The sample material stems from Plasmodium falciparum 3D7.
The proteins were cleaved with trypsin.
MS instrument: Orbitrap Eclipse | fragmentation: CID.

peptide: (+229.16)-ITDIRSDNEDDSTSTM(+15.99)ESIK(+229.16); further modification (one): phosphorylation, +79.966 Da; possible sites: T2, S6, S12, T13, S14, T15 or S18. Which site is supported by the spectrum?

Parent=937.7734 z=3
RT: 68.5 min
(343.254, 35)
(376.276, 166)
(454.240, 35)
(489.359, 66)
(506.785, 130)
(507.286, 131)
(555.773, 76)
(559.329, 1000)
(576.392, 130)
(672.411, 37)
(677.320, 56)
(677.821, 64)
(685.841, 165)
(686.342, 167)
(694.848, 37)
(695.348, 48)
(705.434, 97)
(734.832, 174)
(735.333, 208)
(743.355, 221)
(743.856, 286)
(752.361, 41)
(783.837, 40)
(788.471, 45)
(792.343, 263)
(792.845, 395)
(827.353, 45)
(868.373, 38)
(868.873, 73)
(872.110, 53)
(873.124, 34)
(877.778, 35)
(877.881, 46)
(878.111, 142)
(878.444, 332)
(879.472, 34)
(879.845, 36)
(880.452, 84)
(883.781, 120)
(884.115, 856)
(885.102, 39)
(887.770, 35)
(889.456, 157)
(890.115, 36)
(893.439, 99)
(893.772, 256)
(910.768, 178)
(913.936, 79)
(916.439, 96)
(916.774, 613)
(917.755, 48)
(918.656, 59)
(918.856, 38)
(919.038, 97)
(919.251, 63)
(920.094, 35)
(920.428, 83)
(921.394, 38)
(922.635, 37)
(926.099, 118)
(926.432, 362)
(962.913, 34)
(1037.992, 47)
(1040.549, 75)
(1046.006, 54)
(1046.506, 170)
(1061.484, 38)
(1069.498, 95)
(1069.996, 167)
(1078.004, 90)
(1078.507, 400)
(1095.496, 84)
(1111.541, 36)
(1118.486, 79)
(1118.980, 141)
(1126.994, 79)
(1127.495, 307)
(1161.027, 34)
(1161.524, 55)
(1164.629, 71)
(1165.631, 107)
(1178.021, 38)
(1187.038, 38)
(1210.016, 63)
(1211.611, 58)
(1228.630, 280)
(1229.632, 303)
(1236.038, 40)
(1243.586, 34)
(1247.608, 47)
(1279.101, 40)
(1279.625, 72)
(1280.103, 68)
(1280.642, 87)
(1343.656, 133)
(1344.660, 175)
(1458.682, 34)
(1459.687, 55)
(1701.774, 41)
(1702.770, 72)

The modification lies on S6, hence (+229.16)-ITDIRS(+79.97)DNEDDSTSTM(+15.99)ESIK(+229.16). When tested against b3 at 559.329, b4 at 672.411 and y17²⁺ at 1126.994, the placement at S6 holds and the placement at T2 does not. The evidence from b10²⁺ at 734.832, b11²⁺ at 792.343 and y9 at 1228.630 fits S6 and not S12. Putting the modification on S6 matches b10²⁺ at 734.832, b11²⁺ at 792.343 and y9 at 1228.630; putting it on T13 does not.

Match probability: 99%
Ion assignments: {"y1": 376.28, "y2": 489.36, "y3": 576.39, "y4": 705.43, "y7": 1040.55, "y9": 1228.63, "y10": 1343.66, "y11": 1458.68, "y13": 1701.77, "y17²⁺": 1126.99, "b1": 343.25, "b3": 559.33, "b4": 672.41, "b7²⁺": 555.77, "b9²⁺": 677.32, "b10²⁺": 734.83, "b11²⁺": 792.34, "y5-CH4SO": 788.47, "y9-CH4SO": 1164.63, "y9-NH3": 1211.61, "y17-H3PO4²⁺": 1078.00, "y17-NH3²⁺": 1118.49, "b7-H3PO4²⁺": 506.79, "b10-H3PO4²⁺": 685.84, "b11-H3PO4²⁺": 743.36, "b11-NH3²⁺": 783.84, "b12-NH3²⁺": 827.35, "b14-NH3²⁺": 921.39, "b19-NH3²⁺": 1210.02, "precursor-CH4SO³⁺": 916.44, "b7-H3PO4²⁺ isotope": 507.29, "b9²⁺ isotope": 677.82, "b10-H3PO4²⁺ isotope": 686.34, "b10²⁺ isotope": 735.33, "b11-H3PO4²⁺ isotope": 743.86, "b11²⁺ isotope": 792.85, "y17-NH3²⁺ isotope": 1118.98, "y9 isotope": 1229.63, "y10 isotope": 1344.66, "y11 isotope": 1459.69, "y13 isotope": 1702.77}